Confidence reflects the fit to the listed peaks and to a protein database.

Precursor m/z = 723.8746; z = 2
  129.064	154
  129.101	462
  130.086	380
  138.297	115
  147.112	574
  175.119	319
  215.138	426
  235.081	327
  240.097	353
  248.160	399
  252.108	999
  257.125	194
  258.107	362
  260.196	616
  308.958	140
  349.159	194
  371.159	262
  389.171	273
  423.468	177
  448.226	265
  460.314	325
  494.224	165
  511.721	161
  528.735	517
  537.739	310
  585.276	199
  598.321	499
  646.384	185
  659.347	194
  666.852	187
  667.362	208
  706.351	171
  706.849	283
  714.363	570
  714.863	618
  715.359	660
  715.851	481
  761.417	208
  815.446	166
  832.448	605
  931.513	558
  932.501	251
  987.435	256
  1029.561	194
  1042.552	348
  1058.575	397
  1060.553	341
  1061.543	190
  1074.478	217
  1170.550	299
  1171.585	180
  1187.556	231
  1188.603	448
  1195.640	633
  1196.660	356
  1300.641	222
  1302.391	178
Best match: NHHQQQVDSIIK
Certainty: 0.99
Chemical formula: C61H99N21O20
Calculated mass: 1445.7375 Da
Error: -2.0 ppm
Intensity explained: 52%
Source protein: Golgin subfamily A member 4 (GOLGA4, Q13439)
Protein positions: 730-741
Species: Homo sapiens
Measured neutral mass: 1445.735 Da
Fragment matches: y1-H2O 129.10, y1-NH3 130.09, y1 147.11, b2-NH3 235.08, b2 252.11, int QQ 257.13, y2 260.20, b3-H2O 371.16, b3 389.17, y4 460.31, b8^2 494.22, b9-H2O^2 528.74, b9^2 537.74, b10-H2O^2 585.28, y10^2 598.32, y11^2 666.85, prec-H2O^2 714.86, prec-NH3^2 715.36, b8 987.44, y9 1058.58, b9 1074.48, b10-NH3 1170.55, b10 1187.56, y10 1195.64, b11 1300.64

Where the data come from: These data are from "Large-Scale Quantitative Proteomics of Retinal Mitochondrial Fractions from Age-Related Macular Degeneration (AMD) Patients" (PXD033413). The sample was sourced from Homo sapiens. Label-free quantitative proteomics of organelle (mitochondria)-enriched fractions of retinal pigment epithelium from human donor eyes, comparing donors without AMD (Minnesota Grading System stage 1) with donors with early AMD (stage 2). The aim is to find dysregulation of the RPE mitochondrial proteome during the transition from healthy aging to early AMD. Sample details: material: retinal pigment epithelium, organelle-enriched fraction; clinical group: no AMD (Minnesota Grading System stage 1). The protease here was trypsin. Instrument used: Orbitrap Fusion Lumos.